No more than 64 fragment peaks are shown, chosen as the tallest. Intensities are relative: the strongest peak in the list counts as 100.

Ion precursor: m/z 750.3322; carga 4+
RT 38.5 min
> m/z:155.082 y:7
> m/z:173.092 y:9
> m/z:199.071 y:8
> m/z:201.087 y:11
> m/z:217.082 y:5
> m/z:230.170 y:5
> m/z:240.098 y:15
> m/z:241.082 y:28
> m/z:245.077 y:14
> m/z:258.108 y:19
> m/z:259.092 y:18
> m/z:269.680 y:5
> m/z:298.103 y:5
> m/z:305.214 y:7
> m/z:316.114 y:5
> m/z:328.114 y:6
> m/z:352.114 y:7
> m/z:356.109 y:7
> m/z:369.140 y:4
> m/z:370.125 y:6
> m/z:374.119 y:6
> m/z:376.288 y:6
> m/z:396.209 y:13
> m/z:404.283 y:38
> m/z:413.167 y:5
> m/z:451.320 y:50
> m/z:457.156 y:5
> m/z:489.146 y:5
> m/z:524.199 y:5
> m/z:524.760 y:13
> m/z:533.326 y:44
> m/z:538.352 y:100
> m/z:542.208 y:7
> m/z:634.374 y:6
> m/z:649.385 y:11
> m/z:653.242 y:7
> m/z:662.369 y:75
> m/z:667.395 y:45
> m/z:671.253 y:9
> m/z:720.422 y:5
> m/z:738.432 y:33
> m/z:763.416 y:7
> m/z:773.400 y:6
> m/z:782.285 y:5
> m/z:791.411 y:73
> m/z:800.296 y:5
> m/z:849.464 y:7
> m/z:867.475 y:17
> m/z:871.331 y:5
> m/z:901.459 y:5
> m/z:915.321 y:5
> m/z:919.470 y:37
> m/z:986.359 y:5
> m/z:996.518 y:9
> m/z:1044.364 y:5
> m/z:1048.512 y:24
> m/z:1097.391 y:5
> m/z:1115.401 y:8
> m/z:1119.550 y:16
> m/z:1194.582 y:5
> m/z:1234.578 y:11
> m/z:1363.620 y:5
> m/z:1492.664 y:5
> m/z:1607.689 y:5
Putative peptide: [TMTpro]-VEEEQEADEEDVS[Phospho]EEEAESK[TMTpro]
Probability: 99%
Molecular formula: C107[13C]14H191N24[15N]4O57P | Share of listed intensity explained: 85% | Protein match: Thioredoxin-related transmembrane protein 1 (TMX1, Q9H3N1) | Precursor neutral mass: 2997.300 Da
Peak annotations: 173.09 = int(EA-CO) | 199.07 = int(ES-H2O) | 201.09 = int(EA) | 217.08 = int(ES) | 240.10 = int(EQ-H2O) | 241.08 = int(EE-H2O) | 245.08 = int(DE) | 258.11 = int(EQ) | 259.09 = int(EE) | 269.68 = y2^2 | 298.10 = int(EAD-H2O) | 305.21 = cleaved tag | 316.11 = int(EAD) | 356.11 = int(DEE-H2O) | 374.12 = int(DEE) | 376.29 = a1 | 404.28 = b1 | 451.32 = y1 | 489.15 = int(DEED) | 533.33 = b2 | 538.35 = y2 | 634.37 = a3 | 649.39 = y3-H2O | 662.37 = b3 | 667.40 = y3 | 720.42 = y4-H2O | 738.43 = y4 | 763.42 = a4 | 773.40 = b4-H2O | 791.41 = b4 | 849.46 = y5-H2O | 867.48 = y5 | 901.46 = b5-H2O | 919.47 = b5 | 996.52 = y6 | 1048.51 = b6 | 1119.55 = b7 | 1194.58 = y8-H3PO4 | 1234.58 = b8 | 1363.62 = b9 | 1492.66 = b10 | 1607.69 = b11

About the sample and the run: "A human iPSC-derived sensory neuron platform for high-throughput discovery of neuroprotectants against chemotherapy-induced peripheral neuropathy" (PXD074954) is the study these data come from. Material from Homo sapiens was analysed. Digest: trypsin. Run on Orbitrap Ascend, fragmented with HCD.